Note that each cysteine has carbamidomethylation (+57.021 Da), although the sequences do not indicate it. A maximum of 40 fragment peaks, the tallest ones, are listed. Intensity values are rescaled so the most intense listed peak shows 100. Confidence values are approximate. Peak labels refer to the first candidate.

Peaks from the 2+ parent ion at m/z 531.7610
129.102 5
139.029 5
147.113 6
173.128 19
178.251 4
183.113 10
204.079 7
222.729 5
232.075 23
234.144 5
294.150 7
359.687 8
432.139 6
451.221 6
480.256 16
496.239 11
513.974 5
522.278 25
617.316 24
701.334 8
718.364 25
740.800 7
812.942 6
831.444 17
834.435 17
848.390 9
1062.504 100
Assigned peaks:
| m/z | ion |
|---|---|
| 480.256 | y4+ |
| 617.316 | y5+ +H |
| 718.364 | y6+ +T |
| 359.687 | y6++ |
| 831.444 | y7+ +L |
| 496.239 | y8++ +C |
| 232.075 | b2+ +AC |
| 701.334 | y6-NH3+ |
| 204.079 | a2+ |
Leading candidate: ACLTHYAAR - 0.99
Formula: C45H71N15O13S | Error: -0.2 ppm | Backbone bonds with an ion: 5 of 8 | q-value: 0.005 | From protein: Nuclear pore complex protein Nup85 (LOC113492237, A0A7E5VAW0) | Organism: Trichoplusia ni | Observed mass: 1061.507 Da | Stretches of unproven order: Y6-R9

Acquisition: Species listed for the study: Spodoptera frugiperda and Trichoplusia ni. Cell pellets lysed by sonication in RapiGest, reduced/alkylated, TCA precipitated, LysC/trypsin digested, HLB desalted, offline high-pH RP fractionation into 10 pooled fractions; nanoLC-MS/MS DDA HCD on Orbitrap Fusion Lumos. Experimental condition: strain: High Five; material: cells; extract: tryptic peptides, high pH reversed-phase prefractionated; method: MaxQuant Andromeda peak list, HCD FTMS. Enzymatic digestion was performed using trypsin. Peaks come from MaxQuant's processed lists, in which most multiply charged fragments are given as 1+.